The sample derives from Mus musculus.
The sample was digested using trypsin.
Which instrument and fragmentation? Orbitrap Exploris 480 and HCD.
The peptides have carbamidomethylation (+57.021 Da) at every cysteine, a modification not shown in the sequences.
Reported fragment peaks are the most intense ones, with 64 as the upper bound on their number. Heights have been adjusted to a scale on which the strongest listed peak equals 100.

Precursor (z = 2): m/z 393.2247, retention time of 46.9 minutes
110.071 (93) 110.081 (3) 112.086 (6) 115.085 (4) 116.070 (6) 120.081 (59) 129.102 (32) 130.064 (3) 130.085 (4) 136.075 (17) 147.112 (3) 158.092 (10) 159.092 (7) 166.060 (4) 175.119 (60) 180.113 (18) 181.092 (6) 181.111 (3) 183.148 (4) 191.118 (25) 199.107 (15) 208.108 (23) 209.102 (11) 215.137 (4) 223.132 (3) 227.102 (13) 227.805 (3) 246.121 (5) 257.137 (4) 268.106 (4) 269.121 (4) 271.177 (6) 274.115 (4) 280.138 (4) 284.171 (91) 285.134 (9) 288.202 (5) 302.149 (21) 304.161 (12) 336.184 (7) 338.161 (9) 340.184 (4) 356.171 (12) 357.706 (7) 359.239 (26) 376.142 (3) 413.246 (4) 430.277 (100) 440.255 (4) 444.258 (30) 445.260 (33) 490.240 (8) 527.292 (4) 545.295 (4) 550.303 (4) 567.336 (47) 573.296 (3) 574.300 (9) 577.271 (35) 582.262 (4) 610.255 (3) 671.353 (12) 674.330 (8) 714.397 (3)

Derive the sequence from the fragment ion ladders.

Charge 2+ and m/z 393.2247 put the neutral mass of the precursor at 784.435 Da.

Reading from the C-terminal end, the y series starts at water plus a proton (19.018):
y1 175.119: +156.101 = R
y2 288.202: +113.083 = L/I
y3 359.239: +71.037 = A
y4 430.277: +71.038 = A
y5 567.336: +137.059 = H
y6 714.397: +147.061 = F
Subtracting the last y ion from MH+: 71.05 = A

Result: AFHAALR, 784.434 Da (calculated). The steps do not tell L from I, so the letters chosen there are not shown by the ladders.

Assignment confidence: near certain, 99%
Fragment assignments: {"y1": 175.119, "y2": 288.202, "y3": 359.239, "y4": 430.277, "y5": 567.336, "y5++": 284.171, "y6": 714.397, "y6++": 357.706, "b3": 356.171, "y1-NH3": 158.092, "y2-NH3": 271.177, "y4-NH3": 413.246, "b3-H2O": 338.161, "a2": 191.118, "int(HA)": 209.102, "int(HAA)": 280.138, "int(FH)": 285.134, "imm H": 110.071, "imm R-NH3": 112.086, "imm F": 120.081}